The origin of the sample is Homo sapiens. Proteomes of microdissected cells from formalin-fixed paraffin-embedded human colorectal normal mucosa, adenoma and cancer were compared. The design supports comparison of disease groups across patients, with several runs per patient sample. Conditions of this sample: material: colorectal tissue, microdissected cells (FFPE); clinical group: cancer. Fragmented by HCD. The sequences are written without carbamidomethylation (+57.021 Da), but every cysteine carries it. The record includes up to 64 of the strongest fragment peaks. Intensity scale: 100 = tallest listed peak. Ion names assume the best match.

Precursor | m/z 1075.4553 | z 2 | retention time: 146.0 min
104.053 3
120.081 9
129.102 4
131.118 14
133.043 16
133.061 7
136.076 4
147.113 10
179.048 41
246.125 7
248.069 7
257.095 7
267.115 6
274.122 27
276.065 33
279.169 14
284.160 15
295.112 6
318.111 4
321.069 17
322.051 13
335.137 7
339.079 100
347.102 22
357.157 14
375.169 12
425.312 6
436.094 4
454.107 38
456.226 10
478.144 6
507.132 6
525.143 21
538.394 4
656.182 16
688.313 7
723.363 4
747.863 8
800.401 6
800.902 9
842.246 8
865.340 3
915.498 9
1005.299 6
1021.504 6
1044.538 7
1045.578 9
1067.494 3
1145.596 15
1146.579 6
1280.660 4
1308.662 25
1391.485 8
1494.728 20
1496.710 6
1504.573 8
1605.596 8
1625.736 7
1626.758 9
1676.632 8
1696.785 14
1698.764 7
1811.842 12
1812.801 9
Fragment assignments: 179.048 is y1 +C, 339.079 is y2 +C, 454.107 is y3 +D, 525.143 is y4 +A, 656.182 is y5 +M, 842.246 is y7 +GE, 1005.299 is y8 +Y, 1391.485 is y11 +RET, 1504.573 is y12 +L, 274.122 is b2 +LC, 375.169 is b3 +T, 915.498 is b8, 1044.538 is b9 +E, 1145.596 is b10 +T, 1308.662 is b11 +Y, 1494.728 is b13 +GE, 747.863 is b13^2, 1625.736 is b14 +M, 1696.785 is b15 +A, 1811.842 is b16 +D, 321.069 is y2-18, 436.094 is y3-18, 507.132 is y4-18, 357.157 is b3-18, 456.226 is b4-18, 246.125 is a2, 1280.660 is a11, 248.069 is internal-DC-28, 276.065 is internal-DC, 318.111 is internal-GEM, 347.102 is internal-ADC, 478.144 is internal-MADC, 104.053 is imm M, 133.043 is imm C(cam), 136.076 is imm Y
ID: LCTVATLRETYGEMADCC
Match probability: 99%
Modified residues: only the fixed ones; Error: +0.6 ppm; Cleavages seen: 13 of 17; From protein: Albumin (ALB, P02768); Protein's organism: Homo sapiens; Neutral mass: 2148.896 Da; Residues the ladder does not order: L1-C2, V4-T6, G12-E13